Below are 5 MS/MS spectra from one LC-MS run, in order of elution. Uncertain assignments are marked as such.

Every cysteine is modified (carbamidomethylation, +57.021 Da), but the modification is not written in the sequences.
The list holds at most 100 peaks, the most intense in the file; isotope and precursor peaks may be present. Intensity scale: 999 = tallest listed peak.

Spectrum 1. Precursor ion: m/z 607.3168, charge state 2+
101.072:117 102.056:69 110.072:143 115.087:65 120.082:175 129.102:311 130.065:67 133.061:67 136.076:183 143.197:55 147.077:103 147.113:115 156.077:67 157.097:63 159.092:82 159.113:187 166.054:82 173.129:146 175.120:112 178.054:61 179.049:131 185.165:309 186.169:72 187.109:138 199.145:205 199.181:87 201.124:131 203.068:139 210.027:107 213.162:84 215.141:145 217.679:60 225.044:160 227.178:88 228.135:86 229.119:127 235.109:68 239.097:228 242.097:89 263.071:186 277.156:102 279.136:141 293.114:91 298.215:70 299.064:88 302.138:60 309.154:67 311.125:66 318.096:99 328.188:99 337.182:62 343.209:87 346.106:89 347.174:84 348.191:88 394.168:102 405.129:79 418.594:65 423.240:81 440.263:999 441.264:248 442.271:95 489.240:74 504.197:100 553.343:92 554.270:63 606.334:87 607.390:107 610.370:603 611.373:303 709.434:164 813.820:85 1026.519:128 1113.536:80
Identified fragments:
175.120  y1 +R
343.209  y3 +PA
440.263  y4 +P
553.343  y5 +L
610.370  y6 +G
709.434  y7 +V
1026.519  y10 +DSD
1113.536  y11 +S
187.109  b2 +VS
302.138  b3 +D
504.197  b5 +SD
423.240  y4-NH3
159.113  a2
318.096  internal DSD
405.129  internal SDSD
441.264  y4 M+1
442.271  y4 M+2
611.373  y6 M+1
Possible peptides:
#1 VSDSDVGLPPAR via the M+1 peak, 0.99
PTMs: none
Monoisotopic mass: 1211.6146 Da
Matched intensity: 37%
Order not fixed by the main ion series: S4-D5, P10-A11

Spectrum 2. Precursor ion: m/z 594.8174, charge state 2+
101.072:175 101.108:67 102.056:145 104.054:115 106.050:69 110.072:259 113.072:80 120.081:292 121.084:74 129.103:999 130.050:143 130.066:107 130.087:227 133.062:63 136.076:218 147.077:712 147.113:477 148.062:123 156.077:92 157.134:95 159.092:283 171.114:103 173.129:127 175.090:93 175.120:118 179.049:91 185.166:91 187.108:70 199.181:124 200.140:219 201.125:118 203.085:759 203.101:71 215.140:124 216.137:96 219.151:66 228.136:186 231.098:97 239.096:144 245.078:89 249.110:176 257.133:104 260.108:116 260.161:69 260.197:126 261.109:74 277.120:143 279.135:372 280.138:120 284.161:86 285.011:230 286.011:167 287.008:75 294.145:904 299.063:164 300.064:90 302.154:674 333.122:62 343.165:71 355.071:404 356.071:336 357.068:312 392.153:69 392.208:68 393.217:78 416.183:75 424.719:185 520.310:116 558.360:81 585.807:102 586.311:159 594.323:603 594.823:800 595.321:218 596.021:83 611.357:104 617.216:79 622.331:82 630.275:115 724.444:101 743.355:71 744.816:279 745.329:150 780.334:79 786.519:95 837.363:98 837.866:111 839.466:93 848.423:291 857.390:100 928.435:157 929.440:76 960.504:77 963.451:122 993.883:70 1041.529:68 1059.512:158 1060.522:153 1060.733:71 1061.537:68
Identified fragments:
147.113  y1 +K
260.197  y2 +L
558.360  y5 +LNA
1059.512  y10
416.183  b4
630.275  b6 +VD
743.355  b7 +L
857.390  b8 +N
928.435  b9 +A
1041.529  b10 +L
129.103  y1-H2O
130.087  y1-NH3
101.108  a1
585.807  prec-NH3 2+
586.311  prec-NH3 2+ M+1
929.440  b9 M+1
1060.522  y10 M+1
Possible peptides:
#1 KGDDVDLNALK via the M+1 peak, 0.80

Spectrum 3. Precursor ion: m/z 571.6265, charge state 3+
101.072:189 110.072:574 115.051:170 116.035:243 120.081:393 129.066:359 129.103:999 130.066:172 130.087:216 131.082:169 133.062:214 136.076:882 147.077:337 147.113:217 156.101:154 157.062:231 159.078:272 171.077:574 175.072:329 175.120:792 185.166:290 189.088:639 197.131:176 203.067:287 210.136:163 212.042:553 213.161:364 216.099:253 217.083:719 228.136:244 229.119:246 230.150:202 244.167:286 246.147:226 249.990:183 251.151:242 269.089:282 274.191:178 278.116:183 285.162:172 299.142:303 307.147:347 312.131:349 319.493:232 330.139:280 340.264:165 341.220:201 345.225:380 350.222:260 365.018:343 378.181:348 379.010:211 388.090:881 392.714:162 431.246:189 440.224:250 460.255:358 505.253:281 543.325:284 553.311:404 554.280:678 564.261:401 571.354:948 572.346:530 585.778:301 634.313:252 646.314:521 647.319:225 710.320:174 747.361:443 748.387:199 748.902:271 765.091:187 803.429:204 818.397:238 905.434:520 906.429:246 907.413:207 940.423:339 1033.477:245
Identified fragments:
175.120  y1 +R
274.191  y2 +V
345.225  y3 +A
460.255  y4 +D
646.314  y6 +GE
747.361  y7 +T
818.397  y8 +A
905.434  y9 +S
1033.477  y10 +Q
585.778  y11 2+ +H
748.387  y14 2+ +LVL
217.083  b2 +TD
189.088  a2
350.222  internal VLH
101.072  immonium Q
110.072  immonium H
647.319  y6 M+1
Possible peptides:
#1 TDLVLHQSATGEDAVR via the M+1 peak, 0.99
PTMs: none
Monoisotopic mass: 1710.8537 Da
Matched intensity: 25%
Order not fixed by the main ion series: T1-D2, L3-L5, G11-E12

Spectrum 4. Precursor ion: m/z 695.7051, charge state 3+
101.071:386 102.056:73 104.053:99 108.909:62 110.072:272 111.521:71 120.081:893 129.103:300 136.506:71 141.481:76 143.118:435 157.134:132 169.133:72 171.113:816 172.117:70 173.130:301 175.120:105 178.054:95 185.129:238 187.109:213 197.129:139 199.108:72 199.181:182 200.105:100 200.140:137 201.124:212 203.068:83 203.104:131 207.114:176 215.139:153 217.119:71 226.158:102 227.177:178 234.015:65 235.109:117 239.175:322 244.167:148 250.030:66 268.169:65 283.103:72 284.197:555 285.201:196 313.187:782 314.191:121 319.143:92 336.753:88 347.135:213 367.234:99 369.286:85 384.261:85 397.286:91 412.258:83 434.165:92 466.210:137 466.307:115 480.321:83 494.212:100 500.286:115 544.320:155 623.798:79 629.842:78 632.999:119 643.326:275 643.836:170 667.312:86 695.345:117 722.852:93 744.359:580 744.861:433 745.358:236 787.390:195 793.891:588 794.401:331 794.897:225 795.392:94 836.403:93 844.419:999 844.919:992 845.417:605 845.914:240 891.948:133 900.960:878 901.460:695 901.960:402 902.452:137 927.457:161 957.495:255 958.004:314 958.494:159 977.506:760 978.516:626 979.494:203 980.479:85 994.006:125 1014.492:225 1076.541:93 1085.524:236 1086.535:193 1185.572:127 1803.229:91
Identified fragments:
244.167  y2 +PK
544.320  y5 +RSG
927.457  y10
1014.492  y11 +S
1085.524  y12 +A
643.326  y14 2+ +TV
744.359  y16 2+ +SD
793.891  y17 2+ +V
844.419  y18 2+ +T
900.960  y19 2+ +L
957.495  y20 2+ +I
171.113  b2 +VA
284.197  b3 +I
397.286  b4 +L
129.103  y1-H2O
891.948  y19-H2O 2+
480.321  b5-H2O
143.118  a2
369.286  a4
172.117  b2 M+1
285.201  b3 M+1
744.861  y16 2+ M+1
745.358  y16 2+ M+2
844.919  y18 2+ M+1
845.417  y18 2+ M+2
845.914  y18 2+ M+3
901.460  y19 2+ M+1
901.960  y19 2+ M+2
958.004  y20 2+ M+1
1086.535  y12 M+1
Possible peptides:
#1 VAILTVSDTVASGGGPDRSGPK via the M+1 peak, 0.99
PTMs: none
Monoisotopic mass: 2083.0909 Da
Matched intensity: 49%
Order not fixed by the main ion series: V1-A2, S7-D8, T9-V10, G13-D17, R18-G20, P21-K22

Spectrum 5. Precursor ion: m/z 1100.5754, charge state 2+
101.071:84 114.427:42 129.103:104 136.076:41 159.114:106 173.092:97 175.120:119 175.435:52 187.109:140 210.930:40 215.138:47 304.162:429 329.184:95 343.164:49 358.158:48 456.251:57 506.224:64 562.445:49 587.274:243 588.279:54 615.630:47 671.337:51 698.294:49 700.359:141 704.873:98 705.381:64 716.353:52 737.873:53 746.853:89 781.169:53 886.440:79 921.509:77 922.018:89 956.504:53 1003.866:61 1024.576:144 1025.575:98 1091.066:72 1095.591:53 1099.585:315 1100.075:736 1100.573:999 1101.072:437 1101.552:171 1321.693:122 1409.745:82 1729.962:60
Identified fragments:
175.120  y1 +R
304.162  y2 +E
587.274  y5 +PAD
700.359  y6 +L
1024.576  y9 +PKV
1321.693  y12 +PEA
704.873  y13 2+ +S
187.109  b2 +SV
159.114  a2
1091.066  prec-H2O 2+
588.279  y5 M+1
705.381  y13 2+ M+1
1025.575  y9 M+1
Possible peptides:
#1 SVVSGFVDSPEAPKVLPADER via the M+1 peak, 0.90
PTMs: none
Monoisotopic mass: 2198.1219 Da
Matched intensity: 29%
Order not fixed by the main ion series: S1-V2, V3-D8, P10-A12, P13-V15, P17-D19

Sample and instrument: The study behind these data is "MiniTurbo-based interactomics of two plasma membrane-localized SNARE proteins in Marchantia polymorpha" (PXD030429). Species: Marchantia polymorpha. Protease for the digest: trypsin. The instrument in this experiment was Q Exactive; ions were fragmented by HCD.